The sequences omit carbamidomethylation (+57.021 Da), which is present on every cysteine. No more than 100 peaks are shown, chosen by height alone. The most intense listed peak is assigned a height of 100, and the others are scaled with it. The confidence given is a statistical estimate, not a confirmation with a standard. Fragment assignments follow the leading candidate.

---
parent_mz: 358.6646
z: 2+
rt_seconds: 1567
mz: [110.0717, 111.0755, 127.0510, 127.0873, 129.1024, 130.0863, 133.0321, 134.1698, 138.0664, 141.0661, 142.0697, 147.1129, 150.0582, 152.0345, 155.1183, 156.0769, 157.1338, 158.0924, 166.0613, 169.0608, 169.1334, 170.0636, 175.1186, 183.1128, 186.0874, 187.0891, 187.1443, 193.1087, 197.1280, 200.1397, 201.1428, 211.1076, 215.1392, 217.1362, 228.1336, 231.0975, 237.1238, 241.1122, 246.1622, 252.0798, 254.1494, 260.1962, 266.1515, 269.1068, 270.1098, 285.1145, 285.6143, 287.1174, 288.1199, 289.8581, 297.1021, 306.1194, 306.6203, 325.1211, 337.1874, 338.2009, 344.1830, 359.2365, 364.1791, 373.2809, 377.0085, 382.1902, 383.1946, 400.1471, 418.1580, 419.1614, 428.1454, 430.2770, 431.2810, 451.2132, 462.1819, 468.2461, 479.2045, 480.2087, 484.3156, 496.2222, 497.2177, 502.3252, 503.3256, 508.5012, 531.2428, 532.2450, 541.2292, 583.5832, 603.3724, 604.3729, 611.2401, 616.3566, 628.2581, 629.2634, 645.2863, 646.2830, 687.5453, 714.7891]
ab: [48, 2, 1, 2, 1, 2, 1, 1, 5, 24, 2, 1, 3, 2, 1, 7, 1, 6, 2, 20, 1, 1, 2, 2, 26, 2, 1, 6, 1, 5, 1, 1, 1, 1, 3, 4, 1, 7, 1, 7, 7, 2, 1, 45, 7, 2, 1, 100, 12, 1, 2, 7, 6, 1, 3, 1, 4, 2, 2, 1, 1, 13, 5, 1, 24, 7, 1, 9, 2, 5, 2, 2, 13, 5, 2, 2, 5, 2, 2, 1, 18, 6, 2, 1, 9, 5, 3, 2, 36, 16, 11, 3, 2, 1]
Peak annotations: y1+ (150.06), y2+ (287.12), y3+ (418.16), y4+ (531.24), y5+ (645.29), b2+ (186.09), y2-H2O+ (269.11), y3-H2O+ (400.15), y5-NH3+ (628.26), b2-NH3+ (169.06), a2+ (158.09), internal NL-CO (200.14), internal NL (228.13), internal LMH (382.19), Imm-H (110.07), Imm-H iso1 (111.08), b2-NH3+ iso1 (170.06), b2+ iso1 (187.09), internal NL-CO iso1 (201.14), y2-H2O+ iso1 (270.11), y2+ iso1 (288.12), internal LMH iso1 (383.19), y3+ iso1 (419.16), y4+ iso1 (532.25), y5-NH3+ iso1 (629.26)
First choice: ANLMHM
Assignment confidence: secure, 98%
Mods: none; Chemical formula: C29H49N9O8S2; Error: +0.1 ppm; Protein match: RUN and FYVE domain-containing protein 1 (RUFY1, Q96T51); Species: Homo sapiens; Order taken from the database: none

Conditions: Sample source (organism): Homo sapiens. Fragmentation: HCD.